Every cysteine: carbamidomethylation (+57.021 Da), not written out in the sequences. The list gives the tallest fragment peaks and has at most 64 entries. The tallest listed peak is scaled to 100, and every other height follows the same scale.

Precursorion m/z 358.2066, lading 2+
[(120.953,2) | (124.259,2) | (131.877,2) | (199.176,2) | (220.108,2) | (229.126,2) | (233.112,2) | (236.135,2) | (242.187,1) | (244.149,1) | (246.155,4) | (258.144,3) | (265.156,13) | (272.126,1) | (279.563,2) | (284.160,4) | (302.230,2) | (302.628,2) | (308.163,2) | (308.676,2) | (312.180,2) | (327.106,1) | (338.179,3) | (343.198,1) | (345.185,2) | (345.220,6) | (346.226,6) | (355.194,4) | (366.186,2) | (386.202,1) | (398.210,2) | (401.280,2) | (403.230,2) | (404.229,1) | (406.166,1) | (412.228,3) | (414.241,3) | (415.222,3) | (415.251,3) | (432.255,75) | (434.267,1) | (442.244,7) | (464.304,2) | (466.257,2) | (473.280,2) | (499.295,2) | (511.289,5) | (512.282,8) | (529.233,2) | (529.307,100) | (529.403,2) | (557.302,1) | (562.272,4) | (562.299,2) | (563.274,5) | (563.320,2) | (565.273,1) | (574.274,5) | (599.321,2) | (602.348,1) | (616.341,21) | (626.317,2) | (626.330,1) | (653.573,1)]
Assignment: unknown
Measured neutral mass: 714.399 Da

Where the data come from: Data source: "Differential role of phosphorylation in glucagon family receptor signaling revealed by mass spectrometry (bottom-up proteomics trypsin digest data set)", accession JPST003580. The material is from Homo sapiens. The study asks which C-terminal tail residues of glucagon-family class B1 GPCRs (GCGR, GIPR, GLP-1R) become phosphorylated after agonist stimulation. In this bottom-up dataset, HEK293-derived cells transiently expressing FLAG-tagged GCGR or GIPR were stimulated for 10 min with 1 µM native peptide agonist or DMSO vehicle. In a further GCGR experiment, cells were treated with a biotinylated agonist or antagonist and the receptor was enriched on streptavidin. Receptors were immunoprecipitated or enriched and digested with trypsin for phosphopeptide quantification. Sample conditions: strain: FreeStyle 293-F; material: cells; treatment: glucagon (1-29); dose: 1 µM; time: 10 min. Proteins were proteolysed with trypsin.